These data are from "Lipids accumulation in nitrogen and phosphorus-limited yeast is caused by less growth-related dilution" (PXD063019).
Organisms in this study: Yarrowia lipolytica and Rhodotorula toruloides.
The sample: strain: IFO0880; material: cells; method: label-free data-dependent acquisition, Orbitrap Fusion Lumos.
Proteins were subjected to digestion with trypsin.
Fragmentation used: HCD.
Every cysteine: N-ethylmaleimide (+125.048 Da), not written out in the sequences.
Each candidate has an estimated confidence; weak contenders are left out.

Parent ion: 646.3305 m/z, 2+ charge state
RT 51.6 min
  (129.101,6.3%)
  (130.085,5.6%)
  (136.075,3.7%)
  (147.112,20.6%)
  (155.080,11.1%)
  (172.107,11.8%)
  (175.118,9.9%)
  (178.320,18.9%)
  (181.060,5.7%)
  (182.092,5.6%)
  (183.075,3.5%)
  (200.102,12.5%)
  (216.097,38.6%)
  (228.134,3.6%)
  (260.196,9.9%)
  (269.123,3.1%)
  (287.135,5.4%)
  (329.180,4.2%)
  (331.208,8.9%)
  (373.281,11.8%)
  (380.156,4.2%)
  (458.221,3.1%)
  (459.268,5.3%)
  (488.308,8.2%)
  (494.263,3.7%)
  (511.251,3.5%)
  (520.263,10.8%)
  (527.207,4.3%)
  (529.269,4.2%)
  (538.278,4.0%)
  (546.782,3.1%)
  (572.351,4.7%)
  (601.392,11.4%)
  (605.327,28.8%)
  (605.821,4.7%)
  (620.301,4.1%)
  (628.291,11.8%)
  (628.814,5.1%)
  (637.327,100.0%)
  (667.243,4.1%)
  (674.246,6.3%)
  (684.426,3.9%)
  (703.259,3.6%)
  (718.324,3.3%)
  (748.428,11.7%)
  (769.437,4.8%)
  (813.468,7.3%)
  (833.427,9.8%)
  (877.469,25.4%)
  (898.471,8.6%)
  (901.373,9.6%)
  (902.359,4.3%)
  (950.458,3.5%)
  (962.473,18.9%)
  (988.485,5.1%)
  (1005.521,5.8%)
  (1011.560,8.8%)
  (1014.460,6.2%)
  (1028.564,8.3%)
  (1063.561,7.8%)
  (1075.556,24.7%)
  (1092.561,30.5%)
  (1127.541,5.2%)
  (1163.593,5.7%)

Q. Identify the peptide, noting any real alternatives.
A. QASQEM[Oxidation]LDLLK, 0.99

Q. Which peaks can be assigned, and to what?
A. {"147.112": "y1", "260.196": "y2", "373.281": "y3", "488.308": "y4", "601.392": "y5", "748.428": "y6", "877.469": "y7", "1005.521": "y8", "1092.561": "y9", "546.782": "y9(2+)", "1163.593": "y10", "200.102": "b2", "287.135": "b3", "129.101": "y1-H2O", "130.085": "y1-NH3", "684.426": "y6-CH4SO", "813.468": "y7-CH4SO", "494.263": "y8-H2O(2+)", "1028.564": "y9-CH4SO", "182.092": "b2-H2O", "183.075": "b2-NH3", "269.123": "b3-H2O", "527.207": "b5-NH3", "674.246": "b6-NH3", "901.373": "b8-H2O", "902.359": "b8-NH3", "1014.460": "b9-H2O", "1127.541": "b10-H2O", "172.107": "a2", "637.327": "parent-H2O(2+)", "216.097": "internal SQ"}

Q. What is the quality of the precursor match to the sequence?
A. Expected m/z 646.3318; deviation -1.9 ppm.

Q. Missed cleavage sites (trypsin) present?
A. There are none.